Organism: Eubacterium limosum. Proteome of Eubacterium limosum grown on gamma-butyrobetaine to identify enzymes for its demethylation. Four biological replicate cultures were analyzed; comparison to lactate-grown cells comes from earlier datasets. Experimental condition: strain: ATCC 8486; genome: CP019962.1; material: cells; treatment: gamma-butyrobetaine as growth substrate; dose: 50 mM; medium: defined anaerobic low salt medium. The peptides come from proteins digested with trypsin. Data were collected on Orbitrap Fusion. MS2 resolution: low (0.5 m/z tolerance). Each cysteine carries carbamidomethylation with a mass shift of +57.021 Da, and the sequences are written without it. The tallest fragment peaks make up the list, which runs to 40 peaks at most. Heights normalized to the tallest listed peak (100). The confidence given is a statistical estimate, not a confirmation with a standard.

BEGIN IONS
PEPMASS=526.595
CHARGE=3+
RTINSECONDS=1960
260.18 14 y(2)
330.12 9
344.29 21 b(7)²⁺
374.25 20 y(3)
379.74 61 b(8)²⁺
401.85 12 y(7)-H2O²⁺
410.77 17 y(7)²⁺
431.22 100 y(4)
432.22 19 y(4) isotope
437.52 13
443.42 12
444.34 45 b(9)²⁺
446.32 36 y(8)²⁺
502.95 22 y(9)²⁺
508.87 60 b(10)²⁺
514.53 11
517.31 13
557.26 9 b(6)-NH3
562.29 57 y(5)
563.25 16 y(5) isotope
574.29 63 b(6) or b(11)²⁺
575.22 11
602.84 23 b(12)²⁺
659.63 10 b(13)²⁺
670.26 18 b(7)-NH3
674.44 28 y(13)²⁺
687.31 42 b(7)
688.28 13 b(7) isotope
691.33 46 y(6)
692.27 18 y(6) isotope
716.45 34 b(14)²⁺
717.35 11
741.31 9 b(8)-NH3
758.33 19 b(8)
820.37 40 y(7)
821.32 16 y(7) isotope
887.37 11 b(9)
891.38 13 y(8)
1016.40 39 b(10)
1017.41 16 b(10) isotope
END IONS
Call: VMNASALAEEMGNLK
Confidence in the match: 0.99
PTMs: none; Chemical formula: C65H112N18O23S2; Calculated mass: 1576.7589 Da; Share of listed intensity explained: 92%; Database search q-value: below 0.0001